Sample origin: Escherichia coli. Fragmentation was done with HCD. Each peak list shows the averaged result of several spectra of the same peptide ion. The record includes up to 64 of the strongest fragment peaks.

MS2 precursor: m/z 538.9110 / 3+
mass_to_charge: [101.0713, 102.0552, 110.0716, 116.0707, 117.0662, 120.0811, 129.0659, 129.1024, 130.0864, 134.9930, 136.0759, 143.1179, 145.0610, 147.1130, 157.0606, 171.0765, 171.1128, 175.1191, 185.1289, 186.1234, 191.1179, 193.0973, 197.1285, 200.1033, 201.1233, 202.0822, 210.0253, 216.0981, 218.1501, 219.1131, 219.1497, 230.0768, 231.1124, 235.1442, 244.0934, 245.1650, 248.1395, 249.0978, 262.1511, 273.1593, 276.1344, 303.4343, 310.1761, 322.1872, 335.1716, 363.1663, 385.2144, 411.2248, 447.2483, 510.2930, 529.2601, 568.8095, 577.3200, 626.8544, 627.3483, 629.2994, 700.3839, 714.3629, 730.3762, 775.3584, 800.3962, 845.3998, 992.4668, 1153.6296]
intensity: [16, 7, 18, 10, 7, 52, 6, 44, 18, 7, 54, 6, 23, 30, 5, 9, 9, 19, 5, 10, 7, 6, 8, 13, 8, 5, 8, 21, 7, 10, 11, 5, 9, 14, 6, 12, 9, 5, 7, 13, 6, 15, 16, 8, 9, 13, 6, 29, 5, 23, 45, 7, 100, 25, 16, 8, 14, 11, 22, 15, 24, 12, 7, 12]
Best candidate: NDQHQFDGYVTYK
How sure: 0.99
Mods: none
Share of listed intensity explained: 36%
Backbone bonds with an ion: 9 of 12
Explained peaks: y1 +K (147.1130); y2 +Y (310.1761); y3 +T (411.2248); y4 +V (510.2930); y6 +GY (730.3762); y7 +D (845.3998); y8 +F (992.4668); y10²⁺ +HQ (629.2994); b2 +ND (230.0768); y1-H2O (129.1024); y1-NH3 (130.0864); a2 (202.0822); imm. Q (101.0713); imm. H (110.0716); imm. F (120.0811); imm. Y (136.0759)